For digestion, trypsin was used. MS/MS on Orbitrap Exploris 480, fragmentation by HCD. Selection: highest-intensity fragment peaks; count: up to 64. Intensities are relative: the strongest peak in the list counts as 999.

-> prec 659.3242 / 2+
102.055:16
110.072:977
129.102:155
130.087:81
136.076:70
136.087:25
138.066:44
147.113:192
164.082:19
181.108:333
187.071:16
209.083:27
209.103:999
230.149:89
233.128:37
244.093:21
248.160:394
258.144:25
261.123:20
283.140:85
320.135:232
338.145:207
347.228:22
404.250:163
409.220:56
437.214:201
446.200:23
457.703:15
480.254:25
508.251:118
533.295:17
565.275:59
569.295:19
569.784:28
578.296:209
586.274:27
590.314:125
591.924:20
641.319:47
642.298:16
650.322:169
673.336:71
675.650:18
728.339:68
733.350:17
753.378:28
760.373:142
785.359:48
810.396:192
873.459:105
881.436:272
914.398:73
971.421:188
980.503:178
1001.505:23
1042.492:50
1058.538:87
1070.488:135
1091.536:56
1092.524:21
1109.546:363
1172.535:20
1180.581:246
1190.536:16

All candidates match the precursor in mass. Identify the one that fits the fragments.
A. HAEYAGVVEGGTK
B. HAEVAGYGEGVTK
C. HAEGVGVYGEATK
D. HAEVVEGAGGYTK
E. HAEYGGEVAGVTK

B fits best. b and y ions with a match: 12 for A, 25 for B, 10 for C, 11 for D and 15 for E.

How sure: almost certain
Fragment annotation:
- y1, 147.113
- y2, 248.160
- y3, 347.228
- y4, 404.250
- y5, 533.295
- y6, 590.314
- y7, 753.378
- y8, 810.396
- y9, 881.436
- y10, 980.503
- y11, 1109.546
- y12, 1180.581
- b2, 209.103
- b3, 338.145
- b4, 437.214
- b5, 508.251
- b6, 565.275
- b6++, 283.140
- b7, 728.339
- b8, 785.359
- b9, 914.398
- b9++, 457.703
- b10, 971.421
- b11, 1070.488
- b12++, 586.274
- y1-H2O, 129.102
- y1-NH3, 130.087
- y2-H2O, 230.149
- y11-H2O, 1091.536
- y11-NH3, 1092.524
- b3-H2O, 320.135
- a2, 181.108
- a4, 409.220
- a5, 480.254
- a11, 1042.492
- precursor-H2O++, 650.322
- internal-GE, 187.071
- internal-GEG, 244.093
- internal-GVT, 258.144
- imm. E, 102.055
- imm. H, 110.072
- imm. Y, 136.076